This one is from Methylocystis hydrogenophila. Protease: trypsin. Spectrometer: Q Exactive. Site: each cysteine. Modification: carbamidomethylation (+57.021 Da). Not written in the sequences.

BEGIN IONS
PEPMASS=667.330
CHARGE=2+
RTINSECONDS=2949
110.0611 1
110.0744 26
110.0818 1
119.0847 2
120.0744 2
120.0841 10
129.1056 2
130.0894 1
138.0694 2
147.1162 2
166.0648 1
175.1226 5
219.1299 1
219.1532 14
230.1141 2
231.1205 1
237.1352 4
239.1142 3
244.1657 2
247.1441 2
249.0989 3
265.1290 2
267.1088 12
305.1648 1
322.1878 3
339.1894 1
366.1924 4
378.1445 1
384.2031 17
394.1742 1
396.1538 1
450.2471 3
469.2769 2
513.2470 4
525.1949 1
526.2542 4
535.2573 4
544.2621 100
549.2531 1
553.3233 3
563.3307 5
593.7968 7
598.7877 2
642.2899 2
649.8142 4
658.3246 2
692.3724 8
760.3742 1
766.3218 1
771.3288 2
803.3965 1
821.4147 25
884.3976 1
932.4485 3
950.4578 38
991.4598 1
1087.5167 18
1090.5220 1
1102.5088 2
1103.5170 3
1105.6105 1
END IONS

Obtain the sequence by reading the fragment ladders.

The precursor appears at m/z 667.330 with charge 2+; its neutral mass is 1332.645 Da.

Reading the y ions from the C-terminus, with water plus a proton (19.018) as the start:
y2 322.1878: +303.1700 = possibly F + R
y3 450.2471: +128.0593 = Q
y4 563.3307: +113.0836 = L/I
y5 692.3724: +129.0417 = E
y6 821.4147: +129.0423 = E
y7 950.4578: +129.0431 = E
y8 1087.5167: +137.0589 = H
Gap between the last y ion and the whole peptide (MH+): 246.14 = possibly F + V

The b series goes from the N-terminus, and its starting value is a proton (1.007):
b2 247.1441: +246.1368 = possibly F + V
b3 384.2031: +137.0590 = H
b4 513.2470: +129.0439 = E
b5 642.2899: +129.0429 = E
b6 771.3288: +129.0389 = E

So far the sequence reads (246.1368 Da)HEEELQ(303.1700 Da), with masses in place of the unread parts. L is written for L/I.

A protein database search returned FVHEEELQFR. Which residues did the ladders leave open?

FV weighs 246.137, for the gap of 246.1368.
FR weighs 303.170, for the gap of 303.1700.
Calculated mass 1332.646 Da; observed 1332.645 Da.

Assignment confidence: confident
Peak identities:
* 322.1878 = y2
* 450.2471 = y3
* 563.3307 = y4
* 692.3724 = y5
* 821.4147 = y6
* 950.4578 = y7
* 1087.5167 = y8
* 544.2621 = y8++
* 593.7968 = y9++
* 247.1441 = b2
* 384.2031 = b3
* 513.2470 = b4
* 642.2899 = b5
* 771.3288 = b6
* 932.4485 = y7-H2O
* 535.2573 = y8-H2O++
* 366.1924 = b3-H2O
* 658.3246 = prec-H2O++
* 237.1352 = VH internal
* 239.1142 = HE-CO internal
* 249.0989 = HE-H2O internal
* 267.1088 = HE internal
* 396.1538 = HEE internal
* 525.1949 = HEEE internal